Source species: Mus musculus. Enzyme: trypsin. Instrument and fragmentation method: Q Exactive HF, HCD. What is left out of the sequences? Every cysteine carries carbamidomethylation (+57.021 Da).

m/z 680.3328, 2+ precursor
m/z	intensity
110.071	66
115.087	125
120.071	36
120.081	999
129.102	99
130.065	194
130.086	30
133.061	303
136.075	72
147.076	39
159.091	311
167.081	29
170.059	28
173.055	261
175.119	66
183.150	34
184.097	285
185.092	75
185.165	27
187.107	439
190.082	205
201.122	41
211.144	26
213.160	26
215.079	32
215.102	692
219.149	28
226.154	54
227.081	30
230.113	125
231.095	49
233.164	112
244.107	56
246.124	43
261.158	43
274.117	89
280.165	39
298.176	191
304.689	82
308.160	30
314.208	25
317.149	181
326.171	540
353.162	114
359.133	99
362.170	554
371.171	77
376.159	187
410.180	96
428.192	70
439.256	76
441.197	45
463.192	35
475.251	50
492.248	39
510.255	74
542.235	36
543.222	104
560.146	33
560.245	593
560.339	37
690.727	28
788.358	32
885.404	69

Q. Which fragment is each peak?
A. 133.061 (y1 +N), 190.082 (y2 +G), 376.159 (y3 +W), 463.192 (y4 +S), 560.245 (y5 +P), 788.358 (y6 +K[Succinyl]), 885.404 (y7 +P), 215.102 (b2 +DV), 362.170 (b3 +F), 475.251 (b4 +L), 173.055 (y2-NH3), 359.133 (y3-NH3), 542.235 (y5-H2O), 543.222 (y5-NH3), 187.107 (a2), 167.081 (internal-PS-H2O), 183.150 (internal-LP-CO), 185.092 (internal-PS), 211.144 (internal-LP), 233.164 (internal-FL-CO), 244.107 (internal-WG), 246.124 (internal-SW-CO), 261.158 (internal-FL), 274.117 (internal-SW), 298.176 (internal-PK[Succinyl]-CO), 326.171 (internal-PK[Succinyl]), 353.162 (internal-PSW-H2O), 371.171 (internal-PSW), 428.192 (internal-PSWG), 439.256 (internal-LPK[Succinyl]), 510.255 (internal-PK[Succinyl]PS), 120.081 (immonium F), 159.091 (immonium W)

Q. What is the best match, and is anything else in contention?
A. DVFLPK[Succinyl]PSWGN
Match probability: 90%
Lower-ranked matches: none

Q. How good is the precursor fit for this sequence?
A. The error is +0.3 ppm relative to the theoretical m/z of 680.3326.

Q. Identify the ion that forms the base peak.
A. The annotation at m/z 120.081 is immonium F, which stands for the immonium ion of phenylalanine.